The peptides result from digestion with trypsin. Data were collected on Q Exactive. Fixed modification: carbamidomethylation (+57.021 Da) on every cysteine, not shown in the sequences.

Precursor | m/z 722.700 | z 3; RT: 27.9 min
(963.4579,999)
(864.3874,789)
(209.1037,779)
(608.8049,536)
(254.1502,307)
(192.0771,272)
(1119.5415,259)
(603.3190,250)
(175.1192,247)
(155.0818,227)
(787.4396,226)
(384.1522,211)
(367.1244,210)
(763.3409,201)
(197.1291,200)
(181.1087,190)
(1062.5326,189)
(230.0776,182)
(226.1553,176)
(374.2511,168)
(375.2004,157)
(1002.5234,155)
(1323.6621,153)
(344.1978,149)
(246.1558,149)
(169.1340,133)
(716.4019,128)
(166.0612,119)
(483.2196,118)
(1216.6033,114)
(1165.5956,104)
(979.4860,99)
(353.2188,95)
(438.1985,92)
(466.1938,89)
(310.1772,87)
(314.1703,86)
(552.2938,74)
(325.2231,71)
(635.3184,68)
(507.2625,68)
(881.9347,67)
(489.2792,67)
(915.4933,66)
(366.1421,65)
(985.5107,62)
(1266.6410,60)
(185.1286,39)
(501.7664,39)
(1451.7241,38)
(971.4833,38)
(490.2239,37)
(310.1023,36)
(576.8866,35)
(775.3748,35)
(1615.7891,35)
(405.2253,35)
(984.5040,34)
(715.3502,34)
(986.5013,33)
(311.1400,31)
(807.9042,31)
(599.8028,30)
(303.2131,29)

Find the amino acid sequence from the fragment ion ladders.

The precursor sits at m/z 722.700 with charge 3+, so the neutral mass is 2165.078 Da.

In the y series, reading runs from the C-terminus and begins at water plus a proton (19.018):
y1 175.1192: +156.1014 = R
y2 303.2131: +128.0939 = K
y3 374.2511: +71.0380 = A
y4 489.2792: +115.0281 = D
y5 603.3190: +114.0398 = N
y6 716.4019: +113.0829 = L/I
y7 787.4396: +71.0377 = A
y8 915.4933: +128.0537 = Q
y9 1002.5234: +87.0301 = S
y10 1165.5956: +163.0722 = Y
y11 1266.6410: +101.0454 = T
y12 1323.6621: +57.0211 = G
y13 1451.7241: +128.0620 = Q
Gap between the last y ion and the whole peptide (MH+): 714.36 = a stretch that the mass alone does not identify

b series from the N-terminal end, starting value H+ (1.007):
b2 209.1037: +208.0964 = a gap, perhaps A + H
b4 405.2253: +196.1216 = a gap, perhaps P + V
b5 552.2938: +147.0685 = F
b6 715.3502: +163.0564 = Y

From these steps alone: [208.0964][196.1216]FYQGTYSQALNDAKR. L stands for leucine or isoleucine, which have the same mass.

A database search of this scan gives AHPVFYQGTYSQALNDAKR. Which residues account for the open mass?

Gap 208.0964 -> AH (208.096)
Gap 196.1216 -> PV (196.121)
Whole peptide: calculated 2165.065 Da, measured 2165.078.

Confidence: near certain, 99%
Annotation: [(175.12, "y1"), (181.11, "a2"), (209.10, "b2"), (303.21, "y2"), (344.20, "int PVF"), (374.25, "y3"), (405.23, "b4"), (489.28, "y4"), (501.77, "y9++"), (507.26, "int PVFY"), (552.29, "b5"), (603.32, "y5"), (635.32, "int PVFYQ"), (715.35, "b6"), (716.40, "y6"), (787.44, "y7"), (807.90, "y14++"), (915.49, "y8"), (979.49, "y17++"), (984.50, "y9-H2O"), (985.51, "y9-NH3"), (1002.52, "y9"), (1165.60, "y10"), (1266.64, "y11"), (1323.66, "y12"), (1451.72, "y13")]